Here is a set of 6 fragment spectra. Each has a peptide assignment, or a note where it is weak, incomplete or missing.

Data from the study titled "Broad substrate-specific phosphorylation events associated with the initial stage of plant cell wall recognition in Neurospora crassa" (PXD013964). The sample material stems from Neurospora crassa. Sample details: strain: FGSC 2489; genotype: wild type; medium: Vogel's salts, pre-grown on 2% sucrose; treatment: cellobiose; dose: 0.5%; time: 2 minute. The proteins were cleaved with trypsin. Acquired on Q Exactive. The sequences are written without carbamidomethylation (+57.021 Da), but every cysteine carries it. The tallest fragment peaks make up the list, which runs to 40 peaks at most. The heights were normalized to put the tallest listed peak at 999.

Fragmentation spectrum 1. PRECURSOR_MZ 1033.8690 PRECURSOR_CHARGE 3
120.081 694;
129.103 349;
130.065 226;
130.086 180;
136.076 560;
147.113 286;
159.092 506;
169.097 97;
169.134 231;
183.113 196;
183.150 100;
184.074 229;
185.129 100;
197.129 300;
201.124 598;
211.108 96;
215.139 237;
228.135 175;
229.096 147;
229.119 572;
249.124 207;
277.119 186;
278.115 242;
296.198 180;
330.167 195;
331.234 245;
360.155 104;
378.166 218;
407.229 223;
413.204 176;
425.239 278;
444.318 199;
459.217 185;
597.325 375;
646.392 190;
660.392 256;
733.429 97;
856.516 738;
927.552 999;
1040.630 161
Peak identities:
mz,ion
147.113,y1
331.234,y3
444.318,y4
660.392,y6
856.516,y8
927.552,y9
1040.630,y10
229.119,b2
129.103,y1-H2O
130.086,y1-NH3
211.108,b2-H2O
425.239,b4-H2O
201.124,a2
169.097,internal AP
169.134,internal PV-CO
185.129,internal IA
197.129,internal PV
215.139,internal IT
228.135,internal NI
249.124,internal TF
277.119,internal FE
278.115,internal YN
330.167,internal ETV
360.155,internal TFE-H2O
378.166,internal TFE
413.204,internal PVSE
597.325,internal PVSELA
120.081,imm(F)
136.076,imm(Y)
159.092,imm(W)
Top candidate: EVITFETVEEFWGVYNNIAPVSELALK at M+2
Certainty: 85%
Other contenders: nothing close
Theoretical neutral mass: 3096.5696 Da; Measured neutral mass: 3098.585 Da (M+2 peak)

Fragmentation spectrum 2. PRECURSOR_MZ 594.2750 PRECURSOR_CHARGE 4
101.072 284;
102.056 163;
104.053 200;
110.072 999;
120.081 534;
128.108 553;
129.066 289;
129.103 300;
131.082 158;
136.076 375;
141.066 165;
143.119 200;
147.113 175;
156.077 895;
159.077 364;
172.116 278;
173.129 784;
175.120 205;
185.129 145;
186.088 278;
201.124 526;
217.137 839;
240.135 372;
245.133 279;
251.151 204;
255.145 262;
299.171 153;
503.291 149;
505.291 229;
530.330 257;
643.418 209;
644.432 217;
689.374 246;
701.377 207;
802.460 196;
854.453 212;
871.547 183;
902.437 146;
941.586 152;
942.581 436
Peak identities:
mz,ion
156.077,y1
255.145,y2
505.291,y4
201.124,b2
240.135,b3-H2O
173.129,a2
186.088,internal GAG
102.056,imm(E)
110.072,imm(H)
120.081,imm(F)
Top candidate: VTGAGADNKEDCVEEFFHLVH
Certainty: 60%
Other contenders: nothing close
Measured neutral mass: 2373.071 Da

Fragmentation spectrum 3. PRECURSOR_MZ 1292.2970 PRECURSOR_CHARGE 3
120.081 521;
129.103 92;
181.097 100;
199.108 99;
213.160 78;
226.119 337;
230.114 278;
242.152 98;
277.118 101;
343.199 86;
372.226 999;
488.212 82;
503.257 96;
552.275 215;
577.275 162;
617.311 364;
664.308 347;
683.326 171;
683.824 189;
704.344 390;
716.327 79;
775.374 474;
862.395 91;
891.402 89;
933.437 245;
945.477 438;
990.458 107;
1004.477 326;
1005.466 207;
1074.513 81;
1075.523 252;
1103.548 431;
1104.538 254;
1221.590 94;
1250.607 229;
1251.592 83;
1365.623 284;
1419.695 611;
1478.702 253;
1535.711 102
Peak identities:
mz,ion
372.226,y3
503.257,y4
617.311,y6
704.344,y7
775.374,y8
945.477,y10
1074.513,y11
1221.590,y12
1419.695,y14
577.275,b6
664.308,b7
862.395,b9
933.437,b10
1004.477,b11
1103.548,b12
552.275,b12²⁺
1250.607,b13
1365.623,b14
683.326,b14²⁺
1478.702,b15
129.103,y1-H2O
181.097,internal PT-H2O
199.108,internal PT
213.160,internal IV
226.119,internal PQ
230.114,internal TQ
277.118,internal FE
343.199,internal TQI
120.081,imm(F)
683.824,b14²⁺ 13C
1075.523,y11 13C
Top candidate: IGGPDHSPTAAVFDLGGGSTQIVFEPTFEGLASGGMPQK at M+2
Certainty: 80%
Other contenders: IGGPDHSPTAAVFDLGGGSTQ[+0.9840]IVFEPTFEGLASGGMPQK at M+1 (10%)
Deamidation and a 13C precursor both add about 1 Da.
Measured neutral mass: 3873.869 Da (M+2 peak)

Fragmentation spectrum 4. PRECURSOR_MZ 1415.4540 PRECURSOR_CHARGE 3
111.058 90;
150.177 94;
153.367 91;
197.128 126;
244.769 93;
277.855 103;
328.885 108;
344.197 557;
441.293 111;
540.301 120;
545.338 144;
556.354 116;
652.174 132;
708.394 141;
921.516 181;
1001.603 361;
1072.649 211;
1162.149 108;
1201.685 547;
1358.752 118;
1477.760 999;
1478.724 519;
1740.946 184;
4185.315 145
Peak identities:
mz,ion
545.338,y5
708.394,y6
921.516,y9
1477.760,y14
1001.603,b9
1072.649,b10
1201.685,b11
197.128,internal PV
344.197,internal PVF
540.301,internal PSLLE
Top candidate: RVLYAATLLAEPSLLEPVFLVEIQVPEQAMGGVYGVLTR at M+2
Certainty: 55%
Other contenders: nothing close
Measured neutral mass: 4243.340 Da (M+2 peak)

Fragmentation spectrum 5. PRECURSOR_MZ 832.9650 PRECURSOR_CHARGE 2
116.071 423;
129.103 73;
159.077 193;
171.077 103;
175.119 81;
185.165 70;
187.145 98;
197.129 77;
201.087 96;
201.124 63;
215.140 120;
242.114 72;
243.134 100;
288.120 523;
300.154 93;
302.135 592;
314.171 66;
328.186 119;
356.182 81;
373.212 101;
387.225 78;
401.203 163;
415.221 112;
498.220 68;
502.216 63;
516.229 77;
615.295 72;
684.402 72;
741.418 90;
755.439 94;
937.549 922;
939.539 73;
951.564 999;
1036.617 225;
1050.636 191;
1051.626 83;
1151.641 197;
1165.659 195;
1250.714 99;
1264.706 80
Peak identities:
mz,ion
175.119,y1
684.402,y6
741.418,y7
937.549,y9
1036.617,y10
1151.641,y11
1250.714,y12
159.077,b2
302.135,b3
415.221,b4
387.225,a4
314.171,internal GE[+14.0157]I
328.186,internal IVD
Top candidate: TGE[+14.0157]IVDVPVGPELLGR
Certainty: 60%
Other contenders: TGEIVDVPVGPE[+14.0157]LLGR (10%); TGEIVD[+14.0157]VPVGPELLGR (5%)
The doubt is over which residue is modified.
Measured neutral mass: 1663.915 Da

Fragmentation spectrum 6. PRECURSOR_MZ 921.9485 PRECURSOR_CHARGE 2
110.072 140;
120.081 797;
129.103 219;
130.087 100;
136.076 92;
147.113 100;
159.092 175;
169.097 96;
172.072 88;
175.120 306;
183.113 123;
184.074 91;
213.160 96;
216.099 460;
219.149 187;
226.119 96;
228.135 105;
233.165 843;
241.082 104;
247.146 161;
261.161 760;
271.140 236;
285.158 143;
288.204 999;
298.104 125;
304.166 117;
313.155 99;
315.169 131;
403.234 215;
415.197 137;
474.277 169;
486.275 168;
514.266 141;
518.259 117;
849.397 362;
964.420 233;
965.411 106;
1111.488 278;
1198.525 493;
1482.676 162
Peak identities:
mz,ion
175.120,y1
288.204,y2
403.234,y3
518.259,y4
849.397,y7
964.420,y8
1111.488,y9
1198.525,y10
1482.676,y13
261.161,b2
514.266,b5-NH3
233.165,a2
172.072,internal GN
219.149,internal FV-CO
228.135,internal NL
247.146,internal FV
271.140,internal VGN
285.158,internal GNL
304.166,internal FVG
315.169,internal NLS
120.081,imm(F)
Top candidate: IFVGNLSFDTTEDDLR at M+1
Certainty: 99%
Other contenders: nothing close
Theoretical neutral mass: 1840.8843 Da; Measured neutral mass: 1841.882 Da (M+1 peak)